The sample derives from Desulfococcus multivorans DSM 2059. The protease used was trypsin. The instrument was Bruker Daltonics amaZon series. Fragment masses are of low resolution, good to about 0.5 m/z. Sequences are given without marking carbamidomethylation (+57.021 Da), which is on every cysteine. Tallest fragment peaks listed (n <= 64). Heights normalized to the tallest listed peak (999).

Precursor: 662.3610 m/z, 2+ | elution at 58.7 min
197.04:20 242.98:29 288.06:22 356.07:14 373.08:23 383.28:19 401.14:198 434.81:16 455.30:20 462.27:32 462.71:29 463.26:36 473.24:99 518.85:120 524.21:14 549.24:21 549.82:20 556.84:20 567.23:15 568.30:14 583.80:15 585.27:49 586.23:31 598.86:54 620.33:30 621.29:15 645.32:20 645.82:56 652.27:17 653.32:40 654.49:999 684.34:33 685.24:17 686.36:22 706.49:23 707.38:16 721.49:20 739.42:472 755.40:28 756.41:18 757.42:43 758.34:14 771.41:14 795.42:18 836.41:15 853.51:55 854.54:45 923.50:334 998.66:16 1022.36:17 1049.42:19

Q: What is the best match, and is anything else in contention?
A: TGELPSPGPNVAGK
Assignment confidence: 99%

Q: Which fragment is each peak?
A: 288.06 is b3, 401.14 is b4, 462.27 is y10 2+, 518.85 is y11 2+, 653.32 is precursor-H2O 2+, 739.42 is y8, 836.41 is b9, 923.50 is y10